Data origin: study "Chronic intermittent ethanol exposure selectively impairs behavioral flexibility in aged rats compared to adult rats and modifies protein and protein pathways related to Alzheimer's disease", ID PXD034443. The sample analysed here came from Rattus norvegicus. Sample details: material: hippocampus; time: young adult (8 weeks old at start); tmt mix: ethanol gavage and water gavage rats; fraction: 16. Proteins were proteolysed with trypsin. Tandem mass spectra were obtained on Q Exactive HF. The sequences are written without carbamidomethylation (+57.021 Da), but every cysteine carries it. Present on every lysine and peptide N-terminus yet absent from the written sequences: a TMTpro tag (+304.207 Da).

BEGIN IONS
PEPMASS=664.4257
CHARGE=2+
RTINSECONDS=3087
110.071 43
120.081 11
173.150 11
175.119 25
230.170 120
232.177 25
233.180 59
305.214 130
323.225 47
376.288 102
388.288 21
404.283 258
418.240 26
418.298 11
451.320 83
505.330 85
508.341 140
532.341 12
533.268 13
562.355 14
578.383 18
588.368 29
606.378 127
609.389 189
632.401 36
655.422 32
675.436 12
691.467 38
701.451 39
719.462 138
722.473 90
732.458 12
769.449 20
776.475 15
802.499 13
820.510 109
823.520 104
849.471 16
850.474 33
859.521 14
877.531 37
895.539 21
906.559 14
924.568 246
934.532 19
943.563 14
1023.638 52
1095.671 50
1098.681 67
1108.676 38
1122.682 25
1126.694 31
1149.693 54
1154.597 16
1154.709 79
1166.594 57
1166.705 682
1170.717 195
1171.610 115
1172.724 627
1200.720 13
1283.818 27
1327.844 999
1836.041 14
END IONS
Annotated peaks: y_1 (451.320) | y_2 (508.341) | y_3 (609.389) | y_4 (722.473) | y_5 (823.520) | y_6 (924.568) | b_1 (404.283) | b_2 (505.330) | b_3 (606.378) | b_4 (719.462) | b_5 (820.510) | b_6 (877.531) | y_6-H2O (906.559) | b_3-H2O (588.368) | b_4-H2O (701.451) | b_5-H2O (802.499) | b_6-H2O (859.521) | a_1 (376.288) | a_3 (578.383) | a_4 (691.467) | parent-H2O++ (655.422) | parent (1327.844) | tag ion (305.214)
Peptide call: VTTLTGK
Conf.: confident, 99%
Formula: C47[13C]14H108N10[15N]4O17
Share of listed intensity explained: 52%
Bonds covered: 6 of 6
Stretches of unproven order: none